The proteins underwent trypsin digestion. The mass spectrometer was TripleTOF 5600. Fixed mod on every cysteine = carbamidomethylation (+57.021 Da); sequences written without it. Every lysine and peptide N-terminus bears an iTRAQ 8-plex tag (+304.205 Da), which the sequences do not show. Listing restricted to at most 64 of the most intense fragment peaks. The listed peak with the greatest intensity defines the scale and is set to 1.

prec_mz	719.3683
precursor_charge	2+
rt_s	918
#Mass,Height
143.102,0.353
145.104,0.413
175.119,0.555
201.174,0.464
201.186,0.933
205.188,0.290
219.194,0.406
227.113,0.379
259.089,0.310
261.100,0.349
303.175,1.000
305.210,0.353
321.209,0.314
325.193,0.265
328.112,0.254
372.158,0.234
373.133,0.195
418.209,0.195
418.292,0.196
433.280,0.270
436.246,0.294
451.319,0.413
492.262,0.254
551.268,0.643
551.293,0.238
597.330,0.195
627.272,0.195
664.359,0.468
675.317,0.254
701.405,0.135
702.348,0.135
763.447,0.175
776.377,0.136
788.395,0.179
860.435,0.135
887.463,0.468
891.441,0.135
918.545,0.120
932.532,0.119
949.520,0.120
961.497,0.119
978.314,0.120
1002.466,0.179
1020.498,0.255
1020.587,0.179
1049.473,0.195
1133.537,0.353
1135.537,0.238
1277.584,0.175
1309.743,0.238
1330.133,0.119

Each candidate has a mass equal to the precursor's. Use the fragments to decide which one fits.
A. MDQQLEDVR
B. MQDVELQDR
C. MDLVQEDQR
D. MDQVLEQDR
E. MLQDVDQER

C; MDLVQEDQR. Match counts for b and y ions: 4 for A, 4 for B, 9 for C, 5 for D and 3 for E.

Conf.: 99%
Peak assignments: 175.12 = y1; 303.18 = y2; 373.13 = int QED; 418.21 = y3; 436.25 = b1; 664.36 = b3; 675.32 = y5; 763.45 = b4; 887.46 = y7; 1002.47 = y8